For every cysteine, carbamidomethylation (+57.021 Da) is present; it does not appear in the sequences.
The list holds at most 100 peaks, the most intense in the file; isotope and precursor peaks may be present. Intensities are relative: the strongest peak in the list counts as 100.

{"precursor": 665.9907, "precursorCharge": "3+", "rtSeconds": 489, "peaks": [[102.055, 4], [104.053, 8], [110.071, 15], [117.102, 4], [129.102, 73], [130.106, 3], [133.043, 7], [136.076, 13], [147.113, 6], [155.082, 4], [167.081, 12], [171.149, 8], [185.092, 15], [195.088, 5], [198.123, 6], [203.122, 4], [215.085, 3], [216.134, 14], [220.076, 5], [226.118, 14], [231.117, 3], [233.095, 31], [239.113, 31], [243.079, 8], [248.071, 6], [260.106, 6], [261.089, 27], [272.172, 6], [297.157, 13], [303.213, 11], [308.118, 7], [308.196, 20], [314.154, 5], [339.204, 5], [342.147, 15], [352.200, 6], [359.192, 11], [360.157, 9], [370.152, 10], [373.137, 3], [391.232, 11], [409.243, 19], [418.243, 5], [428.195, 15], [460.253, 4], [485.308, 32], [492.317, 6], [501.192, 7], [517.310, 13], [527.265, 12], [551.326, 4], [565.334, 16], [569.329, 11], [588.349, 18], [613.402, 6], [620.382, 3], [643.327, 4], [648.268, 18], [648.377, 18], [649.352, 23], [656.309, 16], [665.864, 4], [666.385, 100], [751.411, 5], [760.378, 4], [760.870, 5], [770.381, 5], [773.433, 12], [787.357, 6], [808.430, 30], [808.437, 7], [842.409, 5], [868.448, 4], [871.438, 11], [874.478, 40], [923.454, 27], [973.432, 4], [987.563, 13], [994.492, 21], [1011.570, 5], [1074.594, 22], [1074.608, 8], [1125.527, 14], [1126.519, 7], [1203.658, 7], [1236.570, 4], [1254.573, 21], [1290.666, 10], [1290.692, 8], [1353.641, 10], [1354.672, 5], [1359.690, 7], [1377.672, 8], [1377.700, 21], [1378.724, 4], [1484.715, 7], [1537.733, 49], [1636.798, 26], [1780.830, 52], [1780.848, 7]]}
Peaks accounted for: y1 +K 147.113; y4 +PQL 485.308; y5 +K 613.402; y6 +C 773.433; y7 +T 874.478; y8 +I 987.563; y9 +S 1074.594; y11 +SE 1290.666; y12 +S 1377.700; y13 +C 1537.733; y14 +V 1636.798; y15 2+ +V 868.448; b2 +EM 261.089; b3 +V 360.157; y1-H2O 129.102; y12-H2O 1359.690; b2-H2O 243.079; b3-H2O 342.147; a1 102.055; a2 233.095; internal PQL 339.204; immonium M 104.053; immonium C(cam) 133.043; y1-H2O M+1 130.106
What it could be:
- EMVVCSSESITCKPQLK: 99%
Mods: only the fixed ones; Formula: C82H142N22O29S3; Precursor error: +1.4 ppm; Explained intensity: 33%; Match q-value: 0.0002; Neutral mass: 1994.950 Da

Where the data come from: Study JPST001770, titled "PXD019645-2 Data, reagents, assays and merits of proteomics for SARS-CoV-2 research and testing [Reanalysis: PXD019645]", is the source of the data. Proteolytic enzyme: trypsin. Measured on Orbitrap Fusion Lumos.